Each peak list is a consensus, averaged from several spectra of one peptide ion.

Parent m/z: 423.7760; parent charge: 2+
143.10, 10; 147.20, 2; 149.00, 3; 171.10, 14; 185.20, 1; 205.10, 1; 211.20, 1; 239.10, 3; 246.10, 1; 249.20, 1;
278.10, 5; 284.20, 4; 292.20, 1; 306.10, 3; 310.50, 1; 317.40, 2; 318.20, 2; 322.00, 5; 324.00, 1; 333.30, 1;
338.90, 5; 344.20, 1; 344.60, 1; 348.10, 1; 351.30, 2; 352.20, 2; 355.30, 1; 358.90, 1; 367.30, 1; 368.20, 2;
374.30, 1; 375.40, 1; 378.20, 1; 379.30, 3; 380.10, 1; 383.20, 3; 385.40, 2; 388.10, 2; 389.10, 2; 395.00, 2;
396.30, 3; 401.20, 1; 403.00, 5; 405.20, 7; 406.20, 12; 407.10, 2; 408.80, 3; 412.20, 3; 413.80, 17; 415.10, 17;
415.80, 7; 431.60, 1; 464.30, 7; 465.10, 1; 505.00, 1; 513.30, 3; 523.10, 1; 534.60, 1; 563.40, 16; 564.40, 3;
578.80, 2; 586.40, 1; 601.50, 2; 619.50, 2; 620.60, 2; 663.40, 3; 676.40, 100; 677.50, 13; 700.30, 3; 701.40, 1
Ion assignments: 143.10: a2, 171.10: b2, 284.20: b3, 383.20: b4, 415.10: p-H2O++, 464.30: y4, 465.10: y4 isotope, 563.40: y5, 564.40: y5 isotope, 601.50: b6, 676.40: y6, 677.50: y6 isotope, 700.30: b7, 701.40: b7 isotope
Suggested sequence: AVLVFAVK
Match probability: 0.99
Molecular formula: C42H71N9O9 | Share of listed intensity explained: 57% | Protein match: Pof6 interactor protein 1 (sip1, O42998) | Protein positions: 308-315 | Organism: Schizosaccharomyces pombe

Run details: Organism: Schizosaccharomyces pombe. Fragmentation technique: CID. Fragment m/z values are accurate only to about 0.5.